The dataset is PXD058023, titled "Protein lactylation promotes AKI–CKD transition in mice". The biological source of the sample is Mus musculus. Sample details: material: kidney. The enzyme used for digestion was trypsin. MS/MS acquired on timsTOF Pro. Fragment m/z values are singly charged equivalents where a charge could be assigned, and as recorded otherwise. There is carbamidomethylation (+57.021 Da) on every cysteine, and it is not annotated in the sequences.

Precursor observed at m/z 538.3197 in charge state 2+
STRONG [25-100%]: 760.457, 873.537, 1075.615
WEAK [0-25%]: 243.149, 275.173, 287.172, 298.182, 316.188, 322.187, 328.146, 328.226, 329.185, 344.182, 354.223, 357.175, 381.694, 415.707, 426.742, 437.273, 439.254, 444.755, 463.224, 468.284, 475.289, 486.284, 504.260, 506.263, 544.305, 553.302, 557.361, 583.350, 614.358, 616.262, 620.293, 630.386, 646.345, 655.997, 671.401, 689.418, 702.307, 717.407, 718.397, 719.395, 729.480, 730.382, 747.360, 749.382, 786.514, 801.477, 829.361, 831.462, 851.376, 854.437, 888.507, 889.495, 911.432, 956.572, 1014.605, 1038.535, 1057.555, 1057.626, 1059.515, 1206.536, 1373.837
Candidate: TTLAK[hydroxyisobutyryl]SLQK - 90%
Elemental formula: C47H86N12O16 | Calculated monoisotopic mass: 1074.6285 Da | Mass error: -3.4 ppm | Bond coverage: 5 of 8 | Observed mass: 1074.625 Da | Stretches of unproven order: S6-L7, Q8-K9
Ion assignments:
y2+ 275.17
y4+ 475.29
y5+ 689.42
y6+ 760.46
y7+ 873.54
y7++ 437.27
b3+ 316.19
b7+ 801.48
y5-H2O+ 671.40
y8-H2O+ 956.57
b3-H2O+ 298.18
b5-H2O+ 583.35
int SLQ 329.19